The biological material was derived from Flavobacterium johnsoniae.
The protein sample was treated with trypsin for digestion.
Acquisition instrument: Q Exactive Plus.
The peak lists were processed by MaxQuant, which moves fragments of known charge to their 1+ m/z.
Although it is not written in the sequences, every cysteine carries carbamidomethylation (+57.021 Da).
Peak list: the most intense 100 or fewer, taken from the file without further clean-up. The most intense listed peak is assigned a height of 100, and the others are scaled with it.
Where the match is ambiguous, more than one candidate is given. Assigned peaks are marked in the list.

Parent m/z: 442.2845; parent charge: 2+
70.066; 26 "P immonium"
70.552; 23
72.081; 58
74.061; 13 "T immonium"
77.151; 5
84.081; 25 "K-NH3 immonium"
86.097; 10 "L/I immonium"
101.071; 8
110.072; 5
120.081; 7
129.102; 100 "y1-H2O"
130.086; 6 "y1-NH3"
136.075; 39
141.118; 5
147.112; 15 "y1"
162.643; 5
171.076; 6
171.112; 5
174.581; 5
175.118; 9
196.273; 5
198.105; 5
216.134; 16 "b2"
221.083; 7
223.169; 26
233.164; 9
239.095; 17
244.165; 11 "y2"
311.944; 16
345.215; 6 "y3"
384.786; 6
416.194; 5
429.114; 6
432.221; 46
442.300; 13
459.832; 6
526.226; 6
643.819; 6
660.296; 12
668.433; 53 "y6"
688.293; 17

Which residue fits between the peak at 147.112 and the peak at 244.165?
Between the peaks lies a gap of 97.053, matching proline (P), for which the residue mass is 97.053.

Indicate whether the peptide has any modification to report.
Nope.

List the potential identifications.
SKPLLTPK
Chance of being right: 95%

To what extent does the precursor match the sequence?
Expected m/z 442.2842; deviation +0.7 ppm.

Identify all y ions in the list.
y1, y2, y3 and y6.